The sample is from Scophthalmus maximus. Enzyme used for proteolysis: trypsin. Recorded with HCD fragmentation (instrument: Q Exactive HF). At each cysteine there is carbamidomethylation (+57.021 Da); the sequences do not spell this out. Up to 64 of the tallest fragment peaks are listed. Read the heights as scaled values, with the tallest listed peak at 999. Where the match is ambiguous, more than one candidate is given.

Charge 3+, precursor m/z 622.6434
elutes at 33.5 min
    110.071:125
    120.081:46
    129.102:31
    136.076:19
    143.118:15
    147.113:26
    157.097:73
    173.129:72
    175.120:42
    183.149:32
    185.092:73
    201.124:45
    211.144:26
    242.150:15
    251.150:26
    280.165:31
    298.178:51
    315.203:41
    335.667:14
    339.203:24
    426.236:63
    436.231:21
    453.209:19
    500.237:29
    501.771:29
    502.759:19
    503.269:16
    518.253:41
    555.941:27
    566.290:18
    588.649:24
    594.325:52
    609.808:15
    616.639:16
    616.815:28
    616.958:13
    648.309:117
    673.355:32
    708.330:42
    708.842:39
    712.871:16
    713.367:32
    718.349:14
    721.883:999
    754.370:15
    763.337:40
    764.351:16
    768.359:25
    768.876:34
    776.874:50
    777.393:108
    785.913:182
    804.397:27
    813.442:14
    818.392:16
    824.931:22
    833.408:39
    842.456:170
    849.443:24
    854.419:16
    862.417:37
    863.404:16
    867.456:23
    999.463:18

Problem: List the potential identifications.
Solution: SILHSDTLHVDPDNFR 0.99

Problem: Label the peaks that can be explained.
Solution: 110.071 is immonium H, 120.081 is immonium F, 173.129 is a2+, 175.120 is y1+, 201.124 is b2+, 436.231 is y3+, 453.209 is int(LHSD), 500.237 is y8++, 502.759 is b9++, 555.941 is y14+++, 609.808 is b11++, 616.639 is prec-H2O+++, 616.958 is prec-NH3+++, 648.309 is y5+, 708.330 is y12++, 754.370 is b7+, 763.337 is y6+, 764.351 is b14-NH3++, 768.359 is y13-NH3++, 776.874 is y13++, 833.408 is y14++, 849.443 is b8-H2O+, 862.417 is y7+, 867.456 is b8+, 999.463 is y8+